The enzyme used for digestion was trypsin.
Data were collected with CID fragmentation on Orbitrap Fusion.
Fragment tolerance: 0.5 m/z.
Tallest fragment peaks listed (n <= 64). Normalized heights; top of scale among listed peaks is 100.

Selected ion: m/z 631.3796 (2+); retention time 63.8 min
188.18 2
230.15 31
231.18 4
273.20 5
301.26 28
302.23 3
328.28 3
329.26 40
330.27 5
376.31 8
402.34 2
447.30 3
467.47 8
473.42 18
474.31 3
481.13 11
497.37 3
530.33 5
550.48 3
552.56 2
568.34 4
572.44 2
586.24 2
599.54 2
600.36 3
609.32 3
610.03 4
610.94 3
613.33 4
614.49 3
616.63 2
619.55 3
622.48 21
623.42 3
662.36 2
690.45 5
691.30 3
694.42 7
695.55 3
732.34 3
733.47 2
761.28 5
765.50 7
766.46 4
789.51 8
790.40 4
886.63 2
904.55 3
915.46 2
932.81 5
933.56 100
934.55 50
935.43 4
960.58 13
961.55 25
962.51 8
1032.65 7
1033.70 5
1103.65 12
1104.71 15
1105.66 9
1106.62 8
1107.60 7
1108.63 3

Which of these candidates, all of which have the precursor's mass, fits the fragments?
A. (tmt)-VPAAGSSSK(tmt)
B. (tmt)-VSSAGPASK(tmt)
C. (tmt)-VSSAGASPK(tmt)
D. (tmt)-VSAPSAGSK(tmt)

It's A: (tmt)-VPAAGSSSK(tmt).

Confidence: 0.90
Peak annotations: a1 301.26 | b1 329.26 | y1 376.31 | y8^2+ 467.47 | b3 497.37 | b4 568.34 | precursor-18^2+ 622.48 | y6 765.50 | y6 isotope 766.46 | b8 886.63 | y8-18 915.46 | y8 933.56 | y8 isotope 934.55